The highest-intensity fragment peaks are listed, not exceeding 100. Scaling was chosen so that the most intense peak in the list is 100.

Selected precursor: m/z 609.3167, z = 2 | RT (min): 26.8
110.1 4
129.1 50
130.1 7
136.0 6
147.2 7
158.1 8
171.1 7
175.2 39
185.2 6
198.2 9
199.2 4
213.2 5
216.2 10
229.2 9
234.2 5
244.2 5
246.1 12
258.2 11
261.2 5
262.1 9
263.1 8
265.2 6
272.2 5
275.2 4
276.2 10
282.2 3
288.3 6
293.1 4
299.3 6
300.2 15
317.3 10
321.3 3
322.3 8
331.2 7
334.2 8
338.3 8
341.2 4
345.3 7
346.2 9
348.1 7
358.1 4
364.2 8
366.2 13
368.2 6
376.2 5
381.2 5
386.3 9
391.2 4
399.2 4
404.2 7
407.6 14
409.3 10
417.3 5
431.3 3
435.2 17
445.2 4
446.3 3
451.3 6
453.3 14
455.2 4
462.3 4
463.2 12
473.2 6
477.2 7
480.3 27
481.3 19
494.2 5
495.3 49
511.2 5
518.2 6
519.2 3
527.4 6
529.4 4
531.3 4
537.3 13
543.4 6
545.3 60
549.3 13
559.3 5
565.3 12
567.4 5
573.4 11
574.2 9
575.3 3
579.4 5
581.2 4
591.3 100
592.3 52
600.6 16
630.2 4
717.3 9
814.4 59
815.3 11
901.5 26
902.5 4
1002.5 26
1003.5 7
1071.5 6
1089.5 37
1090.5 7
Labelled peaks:
m/z 175.2: y_1
m/z 431.3: y_3
m/z 559.3: y_4
m/z 630.2: y_5
m/z 717.3: y_6
m/z 814.4: y_7
m/z 407.6: y_7^2
m/z 901.5: y_8
m/z 1002.5: y_9
m/z 1089.5: y_10
m/z 545.3: y_10^2
m/z 216.2: b_2
m/z 317.3: b_3
m/z 404.2: b_4
m/z 158.1: y_1-NH3
m/z 1071.5: y_10-H2O
m/z 198.2: b_2-H2O
m/z 300.2: b_3-NH3
m/z 386.3: b_4-H2O
m/z 376.2: a_4
m/z 473.2: a_5
m/z 600.6: precursor-H2O^2
m/z 815.3: y_7+i
m/z 902.5: y_8+i
m/z 1003.5: y_9+i
m/z 1090.5: y_10+i
Top hit: KSTSPSAQQQR [very strong, 99%]
Elemental formula: C48H84N18O19 | Precursor mass error: +2.3 ppm | Share of listed intensity explained: 35% | Protein: Putative virion structural protein 8 (SPN3US_0081, G5DEH4) | Protein's organism: Salmonella phage | Neutral mass: 1216.619 Da | Residues the ladder does not order: none

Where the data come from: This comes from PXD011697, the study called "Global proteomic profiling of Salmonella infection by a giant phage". Source species: Salmonella phage SPN3US. Sample conditions: material: cells; medium: M9CA medium with glucose. The protein sample was treated with trypsin for digestion. Note that the instrument was Orbitrap Fusion Lumos. The fragment scans are low resolution (about ±0.5 m/z).